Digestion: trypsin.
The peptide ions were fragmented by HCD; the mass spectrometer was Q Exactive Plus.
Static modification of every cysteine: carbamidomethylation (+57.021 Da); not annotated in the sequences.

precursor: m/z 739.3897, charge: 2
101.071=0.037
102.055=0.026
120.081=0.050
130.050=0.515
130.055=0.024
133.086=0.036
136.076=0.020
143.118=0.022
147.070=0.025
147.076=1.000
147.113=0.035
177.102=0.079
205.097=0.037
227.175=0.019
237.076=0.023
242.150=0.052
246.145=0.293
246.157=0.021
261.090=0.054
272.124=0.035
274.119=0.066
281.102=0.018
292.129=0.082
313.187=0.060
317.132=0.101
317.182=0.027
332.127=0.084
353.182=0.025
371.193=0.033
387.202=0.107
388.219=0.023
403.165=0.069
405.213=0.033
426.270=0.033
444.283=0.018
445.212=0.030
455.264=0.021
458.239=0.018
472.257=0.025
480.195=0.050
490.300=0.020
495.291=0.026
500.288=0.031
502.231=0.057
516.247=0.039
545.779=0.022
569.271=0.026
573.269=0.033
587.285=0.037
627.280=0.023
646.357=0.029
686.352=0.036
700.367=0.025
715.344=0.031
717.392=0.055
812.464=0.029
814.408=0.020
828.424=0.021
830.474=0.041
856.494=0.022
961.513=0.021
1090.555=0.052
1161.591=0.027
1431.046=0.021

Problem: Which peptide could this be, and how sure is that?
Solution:
* GFSILQAIMEAAVQ - very strong

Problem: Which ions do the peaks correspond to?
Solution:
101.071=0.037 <Q immonium>
102.055=0.026 <E immonium>
120.081=0.050 <F immonium>
130.050=0.515 <y1-NH3>
130.055=0.024 <n/a>
133.086=0.036 <n/a>
136.076=0.020 <n/a>
143.118=0.022 <n/a>
147.070=0.025 <n/a>
147.076=1.000 <y1>
147.113=0.035 <n/a>
177.102=0.079 <a2>
205.097=0.037 <b2>
227.175=0.019 <int IL>
237.076=0.023 <n/a>
242.150=0.052 <int LQ>
246.145=0.293 <y2>
246.157=0.021 <n/a>
261.090=0.054 <int ME>
272.124=0.035 <int EAA>
274.119=0.066 <b3-H2O>
281.102=0.018 <n/a>
292.129=0.082 <b3>
313.187=0.060 <int LQA>
317.132=0.101 <n/a>
317.182=0.027 <y3>
332.127=0.084 <int MEA>
353.182=0.025 <n/a>
371.193=0.033 <y4-NH3>
387.202=0.107 <b4-H2O>
388.219=0.023 <y4>
403.165=0.069 <int MEAA>
405.213=0.033 <b4>
426.270=0.033 <int ILQA>
444.283=0.018 <n/a>
445.212=0.030 <int AIME>
455.264=0.021 <n/a>
458.239=0.018 <n/a>
472.257=0.025 <n/a>
480.195=0.050 <n/a>
490.300=0.020 <n/a>
495.291=0.026 <n/a>
500.288=0.031 <b5-H2O>
502.231=0.057 <n/a>
516.247=0.039 <n/a>
545.779=0.022 <n/a>
569.271=0.026 <n/a>
573.269=0.033 <n/a>
587.285=0.037 <n/a>
627.280=0.023 <n/a>
646.357=0.029 <b6>
686.352=0.036 <n/a>
700.367=0.025 <b7-NH3>
715.344=0.031 <n/a>
717.392=0.055 <b7>
812.464=0.029 <b8-H2O>
814.408=0.020 <y8-H2O>
828.424=0.021 <n/a>
830.474=0.041 <b8>
856.494=0.022 <n/a>
961.513=0.021 <b9>
1090.555=0.052 <b10>
1161.591=0.027 <b11>
1431.046=0.021 <n/a>

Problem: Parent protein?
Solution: Glutamate receptor (GRIA3, A0A4X1W0Q9), residues 170 to 183; it is shared, with other genes numbering 10.

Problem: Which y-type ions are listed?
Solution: y1, y2, y3 and y4.